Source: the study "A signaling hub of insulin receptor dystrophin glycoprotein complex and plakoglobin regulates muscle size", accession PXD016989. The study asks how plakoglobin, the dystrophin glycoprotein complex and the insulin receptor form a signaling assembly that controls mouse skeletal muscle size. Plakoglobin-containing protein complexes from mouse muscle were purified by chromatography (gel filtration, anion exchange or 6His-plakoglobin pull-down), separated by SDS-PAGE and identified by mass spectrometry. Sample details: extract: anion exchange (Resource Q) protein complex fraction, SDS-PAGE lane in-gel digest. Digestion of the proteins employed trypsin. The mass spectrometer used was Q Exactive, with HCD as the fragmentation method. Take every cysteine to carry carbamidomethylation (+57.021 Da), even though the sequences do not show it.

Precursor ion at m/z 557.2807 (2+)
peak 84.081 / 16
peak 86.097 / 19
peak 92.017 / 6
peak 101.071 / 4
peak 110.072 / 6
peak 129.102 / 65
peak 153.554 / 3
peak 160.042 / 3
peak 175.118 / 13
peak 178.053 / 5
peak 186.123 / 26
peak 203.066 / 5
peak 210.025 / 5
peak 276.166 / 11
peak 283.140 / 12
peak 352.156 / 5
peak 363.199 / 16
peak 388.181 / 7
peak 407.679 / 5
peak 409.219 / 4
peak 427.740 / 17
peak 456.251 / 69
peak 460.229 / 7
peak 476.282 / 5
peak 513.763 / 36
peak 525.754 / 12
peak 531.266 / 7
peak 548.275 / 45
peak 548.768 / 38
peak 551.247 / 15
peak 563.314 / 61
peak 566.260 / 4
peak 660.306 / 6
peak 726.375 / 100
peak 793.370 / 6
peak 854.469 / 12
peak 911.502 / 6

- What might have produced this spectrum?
  1. SN[Deamidated]GKYSITSR 0.99

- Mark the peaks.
  84.081 imm(K-17); 86.097 imm(L/I); 175.118 y1; 186.123 internal GK; 203.066 b2; 363.199 y3; 388.181 b4; 427.740 y7^2; 456.251 y8^2; 476.282 y4; 513.763 y9^2; 548.275 precursor-18^2; 548.768 precursor-17^2; 551.247 b5; 563.314 y5; 726.375 y6; 854.469 y7; 911.502 y8

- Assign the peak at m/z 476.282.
  Identity of m/z 476.282: y4 - the last 4 residues (ITSR), charge 1+.

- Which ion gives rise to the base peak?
  The peak at m/z 726.375 belongs to y6, i.e. the last 6 residues (YSITSR), charge 1+.

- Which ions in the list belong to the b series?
  b2, b4 and b5.

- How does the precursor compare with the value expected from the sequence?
  Theoretical m/z 557.2804; mass error +0.6 ppm.